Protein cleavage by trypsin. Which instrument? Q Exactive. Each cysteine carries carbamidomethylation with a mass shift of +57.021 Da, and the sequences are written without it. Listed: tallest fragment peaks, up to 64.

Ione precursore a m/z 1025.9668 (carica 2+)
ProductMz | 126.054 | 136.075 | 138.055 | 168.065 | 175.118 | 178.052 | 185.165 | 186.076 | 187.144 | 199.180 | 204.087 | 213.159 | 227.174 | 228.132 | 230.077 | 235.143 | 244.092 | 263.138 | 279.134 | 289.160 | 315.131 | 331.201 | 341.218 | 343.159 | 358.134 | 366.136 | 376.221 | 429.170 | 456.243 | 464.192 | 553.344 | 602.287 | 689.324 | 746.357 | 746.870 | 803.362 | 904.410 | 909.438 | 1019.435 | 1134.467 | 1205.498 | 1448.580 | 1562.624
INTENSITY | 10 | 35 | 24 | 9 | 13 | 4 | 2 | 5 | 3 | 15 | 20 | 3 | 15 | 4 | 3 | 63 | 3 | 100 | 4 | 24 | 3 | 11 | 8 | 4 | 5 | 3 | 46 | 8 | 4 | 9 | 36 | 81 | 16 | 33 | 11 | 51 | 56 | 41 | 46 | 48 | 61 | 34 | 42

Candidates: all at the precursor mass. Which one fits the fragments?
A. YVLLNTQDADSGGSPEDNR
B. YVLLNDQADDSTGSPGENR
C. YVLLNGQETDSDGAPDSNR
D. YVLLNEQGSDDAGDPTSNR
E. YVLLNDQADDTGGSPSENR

The answer is E.

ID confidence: 0.99
Fragment annotation: {"b2": 263.138, "y5": 602.287, "a2": 235.143, "y12": 1205.498, "y9": 904.410, "y8": 803.362, "y11": 1134.467, "y10": 1019.435, "b3": 376.221, "y15": 1562.624, "immonium Y": 136.075, "y14": 1448.580, "y2": 289.160, "y6": 689.324, "int LL-CO": 199.180, "int LL": 227.174, "y1": 175.118, "int LLN": 341.218, "int NDQA": 429.170, "int NDQ": 358.134, "int LLND": 456.243, "int LND": 343.159, "int LN": 228.132, "int DQ": 244.092, "int DQA": 315.131, "int ND": 230.077, "int VL": 213.159, "int VL-CO": 185.165}